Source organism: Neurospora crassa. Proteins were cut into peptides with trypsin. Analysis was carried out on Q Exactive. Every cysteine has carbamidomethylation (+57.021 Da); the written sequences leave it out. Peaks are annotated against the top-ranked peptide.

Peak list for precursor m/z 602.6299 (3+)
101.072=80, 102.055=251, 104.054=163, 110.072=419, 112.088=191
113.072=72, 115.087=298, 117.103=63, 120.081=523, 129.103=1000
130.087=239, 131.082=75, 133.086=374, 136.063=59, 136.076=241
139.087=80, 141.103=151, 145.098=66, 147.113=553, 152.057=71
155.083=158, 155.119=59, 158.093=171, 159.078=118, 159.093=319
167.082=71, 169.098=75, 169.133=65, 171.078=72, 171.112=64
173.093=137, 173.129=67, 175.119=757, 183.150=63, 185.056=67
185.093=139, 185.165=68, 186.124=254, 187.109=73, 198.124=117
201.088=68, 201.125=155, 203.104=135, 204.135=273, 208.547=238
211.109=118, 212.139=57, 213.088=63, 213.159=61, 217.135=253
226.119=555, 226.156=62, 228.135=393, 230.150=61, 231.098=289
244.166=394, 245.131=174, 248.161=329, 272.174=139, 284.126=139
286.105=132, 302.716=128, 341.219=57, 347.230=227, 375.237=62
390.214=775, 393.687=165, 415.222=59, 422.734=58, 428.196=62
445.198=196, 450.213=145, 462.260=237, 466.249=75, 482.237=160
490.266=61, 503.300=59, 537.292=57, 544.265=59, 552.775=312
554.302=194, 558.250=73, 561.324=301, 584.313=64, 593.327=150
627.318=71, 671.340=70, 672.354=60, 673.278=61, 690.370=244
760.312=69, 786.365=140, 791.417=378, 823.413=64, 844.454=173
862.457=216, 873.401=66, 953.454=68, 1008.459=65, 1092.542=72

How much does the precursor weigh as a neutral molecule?
Computed: 1804.868 Da. Method: (m/z − 1.00728) × 3.

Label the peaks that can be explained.
y1 +K 147.113
y2 +T 248.161
y3 +V 347.230
y4 +D 462.260
y5 +V 561.324
y6 +E 690.370
y7 +T 791.417
y8 +A 862.457
b2 +IG 171.112
b7 671.340
b8 +D 786.365
b8^2 393.687
b9 +S 873.401
y1-H2O 129.103
y1-NH3 130.087
y2-H2O 230.150
y6-H2O 672.354
y8-H2O 844.454
b3-H2O^2 141.103
b9-H2O^2 428.196
internal-VDVT 415.222
internal-TEVD 445.198
E immonium 102.055

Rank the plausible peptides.
IGKGDAEDSAATEVDVTK [99%]

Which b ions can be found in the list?
b2, b7, b8 and b9.

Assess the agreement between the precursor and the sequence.
The calculated value is m/z 602.6303, and the resulting error is -0.7 ppm.